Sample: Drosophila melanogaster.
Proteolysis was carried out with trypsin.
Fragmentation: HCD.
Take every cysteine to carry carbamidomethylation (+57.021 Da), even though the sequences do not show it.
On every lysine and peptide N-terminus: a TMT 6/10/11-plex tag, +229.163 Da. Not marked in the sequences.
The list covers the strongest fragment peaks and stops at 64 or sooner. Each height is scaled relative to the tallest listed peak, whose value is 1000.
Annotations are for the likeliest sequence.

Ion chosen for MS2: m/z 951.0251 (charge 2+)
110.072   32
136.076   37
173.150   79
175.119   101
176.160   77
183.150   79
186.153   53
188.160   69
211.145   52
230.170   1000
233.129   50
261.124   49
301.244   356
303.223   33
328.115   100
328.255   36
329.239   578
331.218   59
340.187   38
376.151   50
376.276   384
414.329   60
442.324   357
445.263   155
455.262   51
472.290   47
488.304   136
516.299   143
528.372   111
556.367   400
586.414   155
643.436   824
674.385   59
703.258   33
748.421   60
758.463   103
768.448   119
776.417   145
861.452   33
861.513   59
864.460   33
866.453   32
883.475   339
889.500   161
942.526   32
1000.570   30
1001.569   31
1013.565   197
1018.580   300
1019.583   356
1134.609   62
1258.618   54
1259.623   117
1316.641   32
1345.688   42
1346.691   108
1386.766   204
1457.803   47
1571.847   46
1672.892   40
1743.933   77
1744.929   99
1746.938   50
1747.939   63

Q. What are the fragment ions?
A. [(376.276, "y1+"), (586.414, "y3+"), (643.436, "y4+"), (758.463, "y5+"), (1018.580, "y7+"), (1345.688, "y10+"), (329.239, "b1+"), (442.324, "b2+"), (556.367, "b3+"), (768.448, "b5+"), (883.475, "b6+"), (1258.618, "b9+"), (1000.570, "y7-H2O+"), (866.453, "b6-NH3+"), (301.244, "a1+"), (414.329, "a2+"), (528.372, "a3+"), (183.150, "internal PI-CO"), (211.145, "internal PI"), (233.129, "internal PY-CO"), (261.124, "internal PY"), (328.115, "internal PDD"), (376.151, "internal DPY"), (703.258, "internal PDDPYD"), (136.076, "imm Y"), (230.170, "whole tag"), (1001.569, "y7-H2O+ 13C"), (1019.583, "y7+ 13C")]

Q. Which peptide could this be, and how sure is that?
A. VLNPDDPYDGPIK
Probability: 0.99
Other contenders: none in contention

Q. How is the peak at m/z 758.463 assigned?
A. The peak at m/z 758.463 belongs to y5+, i.e. the last 5 residues (DGPIK), charge 1+.

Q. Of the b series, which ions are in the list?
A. b1, b2, b3, b5, b6 and b9.

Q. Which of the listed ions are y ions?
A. y1, y3, y4, y5, y7 and y10.